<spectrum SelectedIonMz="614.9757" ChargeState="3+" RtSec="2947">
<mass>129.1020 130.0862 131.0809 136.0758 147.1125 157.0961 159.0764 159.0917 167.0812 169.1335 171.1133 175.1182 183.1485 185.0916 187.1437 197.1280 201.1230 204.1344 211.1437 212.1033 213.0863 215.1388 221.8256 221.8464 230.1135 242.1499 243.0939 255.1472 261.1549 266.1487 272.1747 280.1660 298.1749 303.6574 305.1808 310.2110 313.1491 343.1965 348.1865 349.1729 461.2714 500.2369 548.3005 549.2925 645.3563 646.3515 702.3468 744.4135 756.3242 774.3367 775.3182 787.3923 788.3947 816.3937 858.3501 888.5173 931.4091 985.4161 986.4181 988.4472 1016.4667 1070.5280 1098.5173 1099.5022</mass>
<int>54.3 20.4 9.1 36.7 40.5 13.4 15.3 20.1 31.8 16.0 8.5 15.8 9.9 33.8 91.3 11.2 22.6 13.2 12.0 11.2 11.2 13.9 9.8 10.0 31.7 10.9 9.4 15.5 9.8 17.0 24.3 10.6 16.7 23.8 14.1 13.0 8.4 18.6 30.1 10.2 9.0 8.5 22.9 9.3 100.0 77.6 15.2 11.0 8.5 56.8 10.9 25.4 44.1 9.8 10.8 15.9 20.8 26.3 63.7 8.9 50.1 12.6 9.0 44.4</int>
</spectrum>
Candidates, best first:
  GASGTREDPN[Deamidated]LVPSISNK (0.90)
PTMs: deamidation on N10
Chemical formula: C76H127N23O30
Error: -3.6 ppm
Explained intensity: 35%
Backbone bonds with an ion: 9 of 17
Observed mass: 1841.905 Da
Order not fixed by the main ion series: G1-D8, P9-N10
Peak identities:
- y1, 147.11
- y2, 261.15
- y2 2+, 131.08
- y3, 348.19
- y4, 461.27
- y5, 548.30
- y6, 645.36
- b8, 774.34
- b10, 986.42
- b11, 1099.50
- y1-H2O, 129.10
- y1-NH3, 130.09
- b8-H2O, 756.32
- internal PSI-H2O, 280.17
- internal PSI, 298.17
- internal LVP, 310.21

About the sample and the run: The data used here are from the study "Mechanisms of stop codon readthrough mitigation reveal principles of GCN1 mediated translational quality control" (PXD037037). The study covers Caenorhabditis elegans and Homo sapiens. Proteins were proteolysed with trypsin. For these measurements the instrument was Q Exactive HF and fragmentation was done by HCD.